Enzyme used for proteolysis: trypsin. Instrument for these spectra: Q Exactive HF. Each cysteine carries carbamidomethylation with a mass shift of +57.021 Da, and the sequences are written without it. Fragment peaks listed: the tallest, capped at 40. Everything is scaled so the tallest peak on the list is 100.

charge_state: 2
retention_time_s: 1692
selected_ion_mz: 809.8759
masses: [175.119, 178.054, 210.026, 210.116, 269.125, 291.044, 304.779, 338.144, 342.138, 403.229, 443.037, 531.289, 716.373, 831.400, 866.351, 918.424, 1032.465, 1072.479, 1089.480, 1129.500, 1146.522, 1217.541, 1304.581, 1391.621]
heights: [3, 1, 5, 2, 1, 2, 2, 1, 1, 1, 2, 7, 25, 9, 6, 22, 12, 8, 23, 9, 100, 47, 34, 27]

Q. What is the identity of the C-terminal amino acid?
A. Arginine, symbol R.

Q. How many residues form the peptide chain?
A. 18 amino acid residues.

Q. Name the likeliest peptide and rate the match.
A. AGVSSAGGNSDNAGALDR - confident, 99%

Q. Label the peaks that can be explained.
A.
175.119,y1
403.229,y3
531.289,y5
716.373,y7
831.400,y8
918.424,y9
1032.465,y10
1072.479,y11-NH3
1089.480,y11
1129.500,y12-NH3
1146.522,y12
1217.541,y13
1304.581,y14
1391.621,y15

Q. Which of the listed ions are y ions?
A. y1, y3, y5, y7, y8, y9, y10, y11, y12, y13, y14 and y15.

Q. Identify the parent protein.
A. NAR1.3 (Q6IYG1), residues 482 to 499; number of other genes with the same peptide: 1.

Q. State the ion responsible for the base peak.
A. m/z 1146.522: y12, the last 12 residues (GGNSDNAGALDR), charge 1+.

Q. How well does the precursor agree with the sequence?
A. The m/z should be 809.8744 in theory, so the error is +1.8 ppm.